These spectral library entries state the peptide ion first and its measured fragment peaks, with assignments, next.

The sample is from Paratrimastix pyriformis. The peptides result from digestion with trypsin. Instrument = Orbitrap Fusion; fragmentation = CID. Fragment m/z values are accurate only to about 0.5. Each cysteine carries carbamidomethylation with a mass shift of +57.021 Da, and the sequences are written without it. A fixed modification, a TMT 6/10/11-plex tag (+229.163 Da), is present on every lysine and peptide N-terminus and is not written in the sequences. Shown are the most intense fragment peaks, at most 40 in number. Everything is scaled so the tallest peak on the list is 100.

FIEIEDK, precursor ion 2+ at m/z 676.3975
230.22,4;
349.33,5 <a1>;
376.31,6 <y1>;
377.35,35 <b1>;
462.31,14 <a2>;
489.60,4;
490.28,100 <b2>;
491.41,6;
587.31,1;
619.35,3 <b3>;
620.32,1;
644.23,7;
658.67,2;
664.48,1;
667.49,3 <precursor-H2O^2>;
732.34,1 <b4>;
733.40,2;
861.42,1 <b5>;
862.51,3 <y5>;
975.50,2 <y6>;
976.63,6 <b6>;
1122.68,1;
1193.76,1;
1194.74,3
Chance of being right: 0.99

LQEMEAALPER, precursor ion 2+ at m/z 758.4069
230.22,21;
315.29,12 <a1>;
343.31,19 <b1>;
384.17,26 <y3-NH3 or y7-H2O^2>;
401.16,19 <y3>;
471.28,22 <b2>;
504.02,12;
514.14,11 <y4 or y9-H2O^2>;
600.31,38 <b3>;
643.44,12;
648.07,12;
656.27,64 <y6>;
658.23,12;
681.07,37;
723.50,14;
731.42,24 <b4>;
737.39,16;
746.12,14;
749.41,41 <precursor-H2O^2>;
750.17,15;
783.88,19;
785.33,15 <y7>;
858.53,13;
860.37,60 <b5>;
865.51,33;
873.38,16;
916.42,46 <y8>;
931.46,19 <b6>;
1002.44,74 <b7>;
1045.48,27 <y9>;
1113.72,14;
1115.74,100 <b8>;
1173.61,56 <y10>;
1286.75,20;
1341.82,45 <b10>;
1357.72,18;
1358.72,25;
1359.74,24;
1360.82,31;
1361.80,26
Chance of being right: 0.99

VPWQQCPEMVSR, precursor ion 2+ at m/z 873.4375
301.33,9 <a1>;
329.30,19 <b1>;
343.24,3 <y3-H2O>;
492.21,4 <y4>;
709.32,13 <y11^2>;
713.68,3;
718.26,9 <y6>;
740.34,3 <b4>;
743.34,6;
817.44,9;
821.39,3;
840.00,3;
840.62,5 <a5>;
841.51,16;
842.76,7;
846.48,3;
847.26,6;
851.42,8 <b5-NH3>;
855.25,5;
855.97,5;
856.64,4;
864.63,9 <precursor-H2O^2>;
878.17,4;
929.61,4;
1005.52,4;
1006.52,8 <y8>;
1028.50,6 <b6>;
1117.55,4 <y9-NH3>;
1134.60,9 <y9>;
1215.83,10;
1254.70,4 <b8>;
1385.65,3 <b9>;
1417.77,100 <y11>;
1418.77,11 <y11 isotope>;
1419.61,4;
1484.81,3 <b10>;
1516.94,6;
1588.88,3;
1589.87,5;
1590.84,9
Chance of being right: 0.99

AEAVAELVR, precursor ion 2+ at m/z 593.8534
175.12,7 <y1>;
230.26,12;
301.17,8 <b1>;
370.33,4;
376.25,8;
377.24,4;
387.31,24 <y3>;
400.75,4;
423.04,8;
430.26,18 <b2>;
431.98,100;
447.26,4;
488.76,7;
501.28,10 <b3>;
516.33,4 <y4>;
560.77,14;
561.71,11;
567.88,5;
570.49,5;
572.54,9;
582.12,9;
584.88,26 <precursor-H2O^2>;
587.23,7 <y5>;
600.30,11 <b4>;
671.35,18 <b5>;
686.39,4 <y6>;
757.37,17 <y7>;
800.38,54 <b6>;
810.94,4;
811.66,4;
886.50,15 <y8>;
913.53,33 <b7>;
957.55,9;
1011.64,4;
1012.61,17 <b8>;
1028.62,9;
1029.59,21;
1030.68,4;
1031.62,18;
1032.63,7
Chance of being right: 0.99

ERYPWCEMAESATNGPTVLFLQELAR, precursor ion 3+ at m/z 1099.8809
625.86,18 <b7^2>;
726.98,31 <b9^2>;
729.51,31 <y6>;
791.24,37;
791.93,40;
825.83,21;
835.17,59 <b11^2>;
861.66,50;
870.56,44 <b12^2>;
876.49,56 <y7>;
877.52,27 <y7 isotope>;
899.02,23;
920.79,20 <b13^2>;
921.43,28;
969.14,17 <b14-H2O^2>;
978.30,100 <b14^2>;
989.57,95 <y8>;
990.69,56 <y8 isotope>;
1006.30,32 <b15^2>;
1007.01,74;
1079.42,18;
1082.92,15;
1088.55,59;
1146.35,34;
1155.41,52 <b18^2>;
1211.89,35 <b19^2>;
1212.67,18;
1286.81,59 <y11>;
1287.77,37 <y11 isotope>;
1342.34,19;
1343.85,79 <y12>;
1344.82,41 <y12 isotope>;
1457.89,39 <y13>;
1458.96,25 <y13 isotope>;
1470.53,29 <y25^2 or b23^2>;
1527.01,16 <b24^2>;
1558.92,25 <y14>;
1559.89,22 <y14 isotope>;
1562.68,16 <b25^2>;
1581.77,18 <b10>
Chance of being right: 0.99

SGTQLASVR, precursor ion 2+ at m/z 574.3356
175.14,15 <y1>;
230.25,19;
257.17,6 <y2-NH3>;
274.29,6 <y2>;
317.30,9 <b1>;
344.27,10 <y3-NH3>;
358.77,12;
376.36,9;
394.24,7;
415.34,6 <y4-NH3>;
428.81,8;
432.25,8 <y4>;
475.19,7 <b3>;
541.28,9;
542.31,17;
543.06,7;
545.34,12 <y5>;
550.13,7;
552.26,23;
553.34,23;
556.44,9;
559.38,20;
565.40,100 <precursor-H2O^2>;
603.22,33 <b4>;
673.53,11 <y6>;
716.29,27 <b5>;
774.35,6 <y7>;
787.42,44 <b6>;
831.52,26 <y8>;
856.53,25 <b7-H2O>;
874.53,37 <b7>;
918.55,24;
955.54,17 <b8-H2O>;
973.54,16 <b8>;
975.62,7;
989.47,21;
990.48,24;
991.56,9;
992.52,43;
993.64,56
Chance of being right: 0.99